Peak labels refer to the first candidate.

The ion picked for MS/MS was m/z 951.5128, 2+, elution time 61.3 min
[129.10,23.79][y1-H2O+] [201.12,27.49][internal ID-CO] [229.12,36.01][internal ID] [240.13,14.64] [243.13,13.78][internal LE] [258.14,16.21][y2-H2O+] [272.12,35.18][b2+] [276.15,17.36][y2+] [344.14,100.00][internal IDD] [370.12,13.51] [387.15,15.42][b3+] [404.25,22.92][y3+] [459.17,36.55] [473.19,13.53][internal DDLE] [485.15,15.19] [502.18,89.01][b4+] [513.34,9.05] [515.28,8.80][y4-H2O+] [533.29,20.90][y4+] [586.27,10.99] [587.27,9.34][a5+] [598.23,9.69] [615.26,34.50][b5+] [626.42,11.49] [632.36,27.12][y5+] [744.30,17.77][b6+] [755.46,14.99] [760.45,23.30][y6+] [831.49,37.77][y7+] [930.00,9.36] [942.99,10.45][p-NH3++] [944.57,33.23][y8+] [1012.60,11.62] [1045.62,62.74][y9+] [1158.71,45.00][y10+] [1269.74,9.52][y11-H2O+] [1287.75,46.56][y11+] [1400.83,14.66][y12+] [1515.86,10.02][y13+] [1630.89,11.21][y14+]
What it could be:
  (carb)-DIDDLELTLAKVEKEK | 99%
Chemical formula: C82H140N20O31
Precursor mass error: +6.2 ppm
Share of listed intensity explained: 84%
Cleavages seen: 13 of 15
Residues the ladder does not order: D1-I2, E15-K16

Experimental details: Source species: Homo sapiens. Experimental condition: clinical group: histologically normal; time: fetal; material: heart; extract: basic reversed-phase peptide fractionation; method: basic reversed-phase fractionation, LTQ Orbitrap Elite; fraction: 27. Peptides were produced with trypsin as the protease. Tandem mass spectra were obtained by HCD.